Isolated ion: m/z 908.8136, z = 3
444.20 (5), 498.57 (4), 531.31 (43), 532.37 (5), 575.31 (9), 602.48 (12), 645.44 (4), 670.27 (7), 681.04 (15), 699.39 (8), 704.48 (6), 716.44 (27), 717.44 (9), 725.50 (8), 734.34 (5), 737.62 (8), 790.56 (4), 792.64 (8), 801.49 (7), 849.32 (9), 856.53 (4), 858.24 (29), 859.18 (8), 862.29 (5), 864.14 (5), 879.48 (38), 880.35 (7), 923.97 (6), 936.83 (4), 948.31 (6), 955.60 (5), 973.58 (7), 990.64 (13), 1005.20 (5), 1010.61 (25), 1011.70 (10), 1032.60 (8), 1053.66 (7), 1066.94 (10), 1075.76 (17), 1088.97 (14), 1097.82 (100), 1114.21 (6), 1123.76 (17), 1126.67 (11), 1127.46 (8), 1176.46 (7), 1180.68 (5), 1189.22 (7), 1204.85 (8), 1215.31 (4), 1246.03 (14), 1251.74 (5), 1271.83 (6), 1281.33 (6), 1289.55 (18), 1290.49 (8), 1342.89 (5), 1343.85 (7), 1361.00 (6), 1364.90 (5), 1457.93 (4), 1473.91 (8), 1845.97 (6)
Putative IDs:
1) SFINLSQTVGELAIQLMYNAPSSIK (prob. 99%)
Molecular formula: C122H198N30O38S; Theoretical neutral mass: 2723.4204 Da; Precursor error: -0.5 ppm; Bonds covered: 13 of 24; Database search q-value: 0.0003; Source protein: D-3-phosphoglycerate dehydrogenase (serA, A0A0H3KDB7); Order not fixed by the main ion series: S1-F2, N4-L5, S6-Q7, T8-V9, G10-A13, P21-K25
Peak identities: 444.20 b(4)-H2O+ | 531.31 y(5)+ | 532.37 y(5)+ isotope | 575.31 b(5)+ | 602.48 y(6)+ | 681.04 b(13)++ | 699.39 y(7)-NH3+ | 716.44 y(7)+ | 717.44 y(7)+ isotope | 737.62 b(14)++ | 790.56 b(7)+ | 792.64 b(15)-H2O++ | 801.49 b(15)++ | 849.32 b(16)-H2O++ | 858.24 b(16)++ | 879.48 y(8)+ | 880.35 y(8)+ isotope | 973.58 b(9)-NH3+ | 990.64 b(9)+ | 1005.20 b(18)++ | 1010.61 y(9)+ | 1011.70 y(9)+ isotope | 1066.94 y(20)-H2O++ or y(20)-NH3++ | 1075.76 y(20)++ | 1088.97 b(20)-H2O++ | 1097.82 b(20)++ | 1123.76 y(10)+ | 1189.22 y(22)++ | 1246.03 y(23)++ | 1251.74 y(11)+ | 1271.83 b(12)-H2O+ | 1289.55 b(12)+ or b(24)++ | 1343.85 b(13)-NH3+ | 1364.90 y(12)+ | 1473.91 b(14)+ | 1845.97 b(17)+

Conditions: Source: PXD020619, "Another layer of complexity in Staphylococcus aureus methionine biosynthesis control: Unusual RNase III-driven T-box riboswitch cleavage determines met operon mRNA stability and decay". Organism: Staphylococcus aureus subsp. aureus str. Newman. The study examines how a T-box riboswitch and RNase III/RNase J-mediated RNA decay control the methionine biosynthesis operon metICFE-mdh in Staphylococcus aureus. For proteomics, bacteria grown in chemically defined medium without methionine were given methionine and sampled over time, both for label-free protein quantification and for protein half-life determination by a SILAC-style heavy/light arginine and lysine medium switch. The sample: strain: Newman; material: cells; medium: chemically defined medium without methionine; treatment: methionine addition after methionine deprivation; dose: 10 mM methionine. Proteins were cut into peptides with trypsin. The fragment scans are low resolution (about ±0.5 m/z).